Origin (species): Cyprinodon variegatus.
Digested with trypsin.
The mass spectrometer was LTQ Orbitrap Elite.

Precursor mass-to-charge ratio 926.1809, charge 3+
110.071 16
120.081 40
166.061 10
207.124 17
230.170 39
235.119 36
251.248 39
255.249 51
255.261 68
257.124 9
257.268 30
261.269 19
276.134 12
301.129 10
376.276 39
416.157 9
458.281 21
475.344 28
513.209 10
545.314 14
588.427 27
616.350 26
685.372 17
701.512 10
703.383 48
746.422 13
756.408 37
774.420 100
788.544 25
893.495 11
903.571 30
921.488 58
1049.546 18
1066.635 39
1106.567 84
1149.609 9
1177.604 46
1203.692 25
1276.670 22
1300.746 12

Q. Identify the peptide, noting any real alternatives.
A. [+229.1629]-LDSASAFQGAVISPHYDSLLVK[+229.1629]
Reliability: near certain, 99%

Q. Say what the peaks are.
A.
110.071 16 immonium H
120.081 40 immonium F
166.061 10 ?
207.124 17 int(PH-CO)
230.170 39 cleaved tag
235.119 36 int(PH)
251.248 39 ?
255.249 51 ?
255.261 68 ?
257.124 9 int(QGA)
257.268 30 ?
261.269 19 ?
276.134 12 int(FQ)
301.129 10 int(HY)
376.276 39 y1
416.157 9 int(HYD)
458.281 21 b2
475.344 28 y2
513.209 10 int(PHYD)
545.314 14 b3
588.427 27 y3
616.350 26 b4
685.372 17 b5-H2O
701.512 10 y4
703.383 48 b5
746.422 13 a6
756.408 37 b6-H2O
774.420 100 b6
788.544 25 y5
893.495 11 a7
903.571 30 y6
921.488 58 b7
1049.546 18 b8
1066.635 39 y7
1106.567 84 b9
1149.609 9 a10
1177.604 46 b10
1203.692 25 y8
1276.670 22 b11
1300.746 12 y9

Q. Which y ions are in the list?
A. y1, y2, y3, y4, y5, y6, y7, y8 and y9.

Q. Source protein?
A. Pyruvate carboxylase (A0A3Q2FYH2), residues 408 to 429; it is shared, with other genes numbering 1.

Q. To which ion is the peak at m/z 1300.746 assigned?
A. m/z 1300.746 is labelled y9, which refers to the last 9 residues (PHYDSLLVK), charge 1+.